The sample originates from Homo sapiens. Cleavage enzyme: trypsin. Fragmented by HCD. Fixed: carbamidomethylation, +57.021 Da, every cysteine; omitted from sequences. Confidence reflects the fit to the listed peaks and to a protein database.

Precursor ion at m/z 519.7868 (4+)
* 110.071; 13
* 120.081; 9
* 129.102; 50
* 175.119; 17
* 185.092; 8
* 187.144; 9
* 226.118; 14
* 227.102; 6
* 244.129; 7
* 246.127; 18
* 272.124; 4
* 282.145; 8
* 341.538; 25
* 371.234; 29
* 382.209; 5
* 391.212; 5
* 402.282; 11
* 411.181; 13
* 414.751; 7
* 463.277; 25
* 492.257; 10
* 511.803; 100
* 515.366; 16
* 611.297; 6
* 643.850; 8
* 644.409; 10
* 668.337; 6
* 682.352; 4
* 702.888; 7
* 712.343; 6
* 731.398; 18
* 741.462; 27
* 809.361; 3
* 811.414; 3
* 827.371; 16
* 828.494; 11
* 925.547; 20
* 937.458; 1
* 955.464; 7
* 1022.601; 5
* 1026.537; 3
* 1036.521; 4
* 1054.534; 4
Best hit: CLHSLTDKVPPSPELVKR (prob. 0.99)
Calculated mass: 2075.1197 Da
Mass error: -0.8 ppm
Explained intensity: 75%
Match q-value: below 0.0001
From protein: Symplekin (SYMPK, Q92797)
Order not shown by the fragments: C1-H3, S4-L5, V16-K17
Marked peaks:
  110.071 imm H
  175.119 y_1
  185.092 int. PS
  227.102 int. PE
  244.129 int. DK
  246.127 a_2
  282.145 int. PPS
  341.538 y_9+++
  371.234 y_6++
  402.282 y_3
  411.181 b_3
  414.751 y_7++
  463.277 y_8++
  511.803 y_9++
  515.366 y_4
  611.297 b_5
  644.409 y_5
  668.337 b_12++
  712.343 b_6
  741.462 y_6
  809.361 b_7-H2O
  827.371 b_7
  828.494 y_7
  925.547 y_8
  937.458 b_8-H2O
  955.464 b_8
  1022.601 y_9
  1026.537 a_9
  1036.521 b_9-H2O
  1054.534 b_9